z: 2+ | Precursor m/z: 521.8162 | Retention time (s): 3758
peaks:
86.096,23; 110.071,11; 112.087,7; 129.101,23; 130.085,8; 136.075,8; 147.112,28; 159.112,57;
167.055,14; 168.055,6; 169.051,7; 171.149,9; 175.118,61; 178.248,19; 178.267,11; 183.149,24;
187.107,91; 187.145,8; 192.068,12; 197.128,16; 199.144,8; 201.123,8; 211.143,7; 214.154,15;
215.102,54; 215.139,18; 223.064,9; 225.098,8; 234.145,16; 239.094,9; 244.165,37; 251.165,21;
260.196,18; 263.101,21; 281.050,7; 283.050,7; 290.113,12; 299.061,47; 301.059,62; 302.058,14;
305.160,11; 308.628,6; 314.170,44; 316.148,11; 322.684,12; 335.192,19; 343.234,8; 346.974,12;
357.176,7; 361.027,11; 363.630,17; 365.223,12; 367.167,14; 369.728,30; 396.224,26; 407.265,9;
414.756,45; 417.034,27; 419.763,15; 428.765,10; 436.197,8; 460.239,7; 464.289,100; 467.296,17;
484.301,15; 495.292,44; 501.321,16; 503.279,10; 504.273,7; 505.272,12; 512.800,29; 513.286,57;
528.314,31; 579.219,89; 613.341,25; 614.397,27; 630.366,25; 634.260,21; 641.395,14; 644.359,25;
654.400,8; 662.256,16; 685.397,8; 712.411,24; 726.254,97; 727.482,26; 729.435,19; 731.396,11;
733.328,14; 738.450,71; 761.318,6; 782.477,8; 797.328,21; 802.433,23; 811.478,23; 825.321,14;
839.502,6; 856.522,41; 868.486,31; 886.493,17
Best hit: SVELTIRPK
Probability: 95%
Modified residues: none
Monoisotopic mass: 1041.6182 Da
Precursor mass error: -0.4 ppm
Bonds covered: 5 of 8
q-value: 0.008
Observed mass: 1041.618 Da
Stretches of unproven order: S1-V2, T5-R7
Peak labels: 187.107 (b2); 159.112 (a2); 856.522 (y7); 244.165 (y2); 147.112 (y1); 614.397 (y5); 727.482 (y6); 129.101 (y1-H2O); 86.096 (Imm-L/I); 419.763 (y7-H2O++); 316.148 (b3); 428.765 (y7++); 130.085 (y1-NH3); 112.087 (Imm-R-NH3); 839.502 (y7-NH3)

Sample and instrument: Sample details: organism: Saccharomyces cerevisiae. Protease: trypsin. Fragmentation method: HCD.